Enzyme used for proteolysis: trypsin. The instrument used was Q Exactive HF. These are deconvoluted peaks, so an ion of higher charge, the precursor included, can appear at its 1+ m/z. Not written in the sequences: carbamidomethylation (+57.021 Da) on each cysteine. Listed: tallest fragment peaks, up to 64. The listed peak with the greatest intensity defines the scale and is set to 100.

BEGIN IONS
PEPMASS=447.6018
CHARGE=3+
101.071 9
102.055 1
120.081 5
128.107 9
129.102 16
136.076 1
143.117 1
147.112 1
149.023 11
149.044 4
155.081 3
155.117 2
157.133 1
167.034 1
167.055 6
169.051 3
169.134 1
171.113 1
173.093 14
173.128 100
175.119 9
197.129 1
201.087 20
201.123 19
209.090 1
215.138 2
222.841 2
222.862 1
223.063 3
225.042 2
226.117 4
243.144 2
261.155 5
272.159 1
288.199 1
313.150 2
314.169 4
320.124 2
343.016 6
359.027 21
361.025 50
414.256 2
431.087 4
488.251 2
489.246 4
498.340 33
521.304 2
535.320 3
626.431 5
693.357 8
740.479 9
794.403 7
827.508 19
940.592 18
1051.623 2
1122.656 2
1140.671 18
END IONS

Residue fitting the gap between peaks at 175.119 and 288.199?
Subtraction gives 113.080, which matches the residue mass of leucine or isoleucine (L/I) (113.084).

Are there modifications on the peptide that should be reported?
No, none to report.

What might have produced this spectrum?
1) TVAELSNKPIIR, probability 0.99

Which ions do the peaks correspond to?
102.055 [immonium E]; 143.117 [int(VA-CO)]; 171.113 [int(VA)]; 173.093 [int(AE-CO)]; 173.128 [a2]; 175.119 [y1]; 201.087 [int(AE)]; 201.123 [b2]; 243.144 [int(NK)]; 272.159 [b3]; 288.199 [y2]; 314.169 [int(AEL)]; 414.256 [y7++]; 498.340 [y4]; 535.320 [y9++]; 626.431 [y5]; 740.479 [y6]; 827.508 [y7]; 940.592 [y8]; 1051.623 [y9-H2O]; 1122.656 [y10-H2O]; 1140.671 [y10]

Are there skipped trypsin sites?
Missed sites: 0.

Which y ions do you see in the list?
y1, y2, y4, y5, y6, y7, y8, y9 and y10.

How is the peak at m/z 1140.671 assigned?
The peak at m/z 1140.671 belongs to y10, i.e. the last 10 residues (AELSNKPIIR), charge 1+.

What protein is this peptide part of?
Glutamate carboxypeptidase (VDGE_01015, A0A444S9U1), residues 670 to 681; number of other genes with the same peptide: 1.